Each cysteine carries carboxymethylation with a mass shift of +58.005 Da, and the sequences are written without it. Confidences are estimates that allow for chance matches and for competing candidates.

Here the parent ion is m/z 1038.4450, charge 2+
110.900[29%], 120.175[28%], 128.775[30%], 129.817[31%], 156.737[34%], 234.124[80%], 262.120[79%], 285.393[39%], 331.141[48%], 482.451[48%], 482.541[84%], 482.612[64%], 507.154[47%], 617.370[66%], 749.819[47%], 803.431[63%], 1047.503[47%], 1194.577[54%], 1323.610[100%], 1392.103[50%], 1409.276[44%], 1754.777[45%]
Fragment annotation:
234.124 a2+
262.120 b2+
331.141 b3-H2O+
617.370 y5+
803.431 y7+
1047.503 y9+
1194.577 y10+
1323.610 y11+
Best candidate: NFSCGSVEFDEADLESLR
P(correct): 0.90
Mods: only the fixed ones | Mass error: -1.7 ppm | Matched intensity: 46% | Cleavages seen: 6 of 17 | Order taken from the database: N1-F2, S3-V7, D10-E11, A12-D13, L14-R18

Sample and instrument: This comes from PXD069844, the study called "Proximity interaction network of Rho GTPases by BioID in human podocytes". The sample is from Homo sapiens. Sample details: material: immortalized podocytes, streptavidin pulldown; treatment: BioID bait Rac1; genotype: wild type. The peptides result from digestion with trypsin. Instrument: Orbitrap Fusion.